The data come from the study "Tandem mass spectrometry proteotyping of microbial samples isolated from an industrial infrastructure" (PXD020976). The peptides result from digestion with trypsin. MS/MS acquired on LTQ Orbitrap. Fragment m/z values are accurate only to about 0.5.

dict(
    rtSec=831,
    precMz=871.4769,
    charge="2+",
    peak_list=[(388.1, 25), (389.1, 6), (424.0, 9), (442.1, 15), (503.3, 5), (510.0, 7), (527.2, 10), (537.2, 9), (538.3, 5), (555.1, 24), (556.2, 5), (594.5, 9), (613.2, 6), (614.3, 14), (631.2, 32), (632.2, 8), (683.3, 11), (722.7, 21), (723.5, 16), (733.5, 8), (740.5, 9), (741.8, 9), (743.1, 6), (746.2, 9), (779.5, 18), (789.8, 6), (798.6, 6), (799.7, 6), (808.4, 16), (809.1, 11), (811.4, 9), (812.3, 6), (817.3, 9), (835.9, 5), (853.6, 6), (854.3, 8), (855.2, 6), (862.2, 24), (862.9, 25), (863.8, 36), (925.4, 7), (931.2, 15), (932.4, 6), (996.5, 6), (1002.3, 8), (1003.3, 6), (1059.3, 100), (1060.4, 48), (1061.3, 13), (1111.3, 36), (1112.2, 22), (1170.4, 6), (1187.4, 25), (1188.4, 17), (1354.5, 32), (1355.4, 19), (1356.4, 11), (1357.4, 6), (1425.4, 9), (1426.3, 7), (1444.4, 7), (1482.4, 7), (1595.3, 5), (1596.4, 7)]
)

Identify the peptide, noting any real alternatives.
1) ALISGLKGANADQDAGIK [99%]

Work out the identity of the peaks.
y4 388.1
y6 +QD 631.2
y7 +D 746.2
y8 +A 817.3
y9 +N 931.2
y10 +A 1002.3
y11 +G 1059.3
y12 +K 1187.4
y15++ +SGL 722.7
y16++ +I 779.5
y17++ +L 835.9
b5 442.1
b6 +L 555.1
b7 +K 683.3
b9 +GA 811.4
b10 +N 925.4
b11 +A 996.5
b12 +D 1111.3
b14 +QD 1354.5
b16 +AG 1482.4
b16++ 741.8
y6-H2O 613.2
y12-NH3 1170.4
b5-H2O 424.0
b6-H2O 537.2
a6 527.2
parent-H2O++ 862.2
y4 isotope 389.1
b6 isotope 556.2
y6 isotope 632.2
b9 isotope 812.3
y9 isotope 932.4
y10 isotope 1003.3
y11 isotope 1060.4
b12 isotope 1112.2
y12 isotope 1188.4
b14 isotope 1355.4

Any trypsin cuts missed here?
1: after K7.